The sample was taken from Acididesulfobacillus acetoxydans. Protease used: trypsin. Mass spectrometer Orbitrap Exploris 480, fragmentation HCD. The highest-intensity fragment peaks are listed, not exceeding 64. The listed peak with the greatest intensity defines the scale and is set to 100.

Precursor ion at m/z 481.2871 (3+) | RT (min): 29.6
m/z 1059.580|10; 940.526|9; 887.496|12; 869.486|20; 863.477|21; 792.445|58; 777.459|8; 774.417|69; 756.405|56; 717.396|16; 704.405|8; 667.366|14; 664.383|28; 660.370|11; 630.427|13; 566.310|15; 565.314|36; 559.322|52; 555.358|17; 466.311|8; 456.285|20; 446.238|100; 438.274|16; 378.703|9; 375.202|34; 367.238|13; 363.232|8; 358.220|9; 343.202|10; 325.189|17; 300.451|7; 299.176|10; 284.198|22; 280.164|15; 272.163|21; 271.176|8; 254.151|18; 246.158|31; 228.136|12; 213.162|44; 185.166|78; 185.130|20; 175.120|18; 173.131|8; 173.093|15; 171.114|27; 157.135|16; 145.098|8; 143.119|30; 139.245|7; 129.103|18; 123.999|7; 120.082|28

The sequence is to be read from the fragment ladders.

Charge 3+ and m/z 481.2871 put the neutral mass of the precursor at 1440.839 Da.

y-ion series, C-terminus onward, starting at 19.018 (water plus a proton):
y1 175.120: +156.102 = R
y2 246.158: +71.038 = A
y3 375.202: +129.044 = E
y4 446.238: +71.036 = A
y5 559.322: +113.084 = L/I
y6 660.370: +101.048 = T
y7 717.396: +57.026 = G
y8 774.417: +57.021 = G
y9 887.496: +113.079 = L/I
y11 1059.580: +172.084 = a gap that fits A + T (order open)
Gap between the last y ion and the whole peptide (MH+): 382.27 = an unassigned stretch

b ions, from the N-terminus, starting at a proton (1.007):
b2 213.162: +212.155 = a gap that fits L/I + V (order open)
b3 284.198: +71.036 = A
b 555.358: +271.160 = an unassigned stretch

Between the cleavages of b 284.198 and y 1059.580, by the precursor mass: 99.08 = V

These steps get as far as [212.155 Da]AV[172.084 Da]LGGTLAEAR, leaving the gaps open. Leu and Ile weigh the same, so both are written L.

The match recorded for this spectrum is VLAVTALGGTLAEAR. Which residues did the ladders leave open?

VL weighs 212.152, for the gap of 212.155.
TA weighs 172.085, for the gap of 172.084.
Its calculated mass is 1440.830 Da, and the precursor gives 1440.839.

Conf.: 0.99
Annotation:
175.120 y1
246.158 y2
375.202 y3
446.238 y4
559.322 y5
280.164 y5++
660.370 y6
717.396 y7
774.417 y8
887.496 y9
1059.580 y11
213.162 b2
284.198 b3
555.358 b6
756.405 y8-H2O
378.703 y8-H2O++
869.486 y9-H2O
940.526 y10-H2O
466.311 b5-H2O
185.166 a2
143.119 int. AV-CO
145.098 int. TA-CO
157.135 int. LA-CO
171.114 int. AV
173.093 int. TA
185.130 int. LA
228.136 int. LGG
254.151 int. AVT-H2O
272.163 int. AVT
343.202 int. AVTA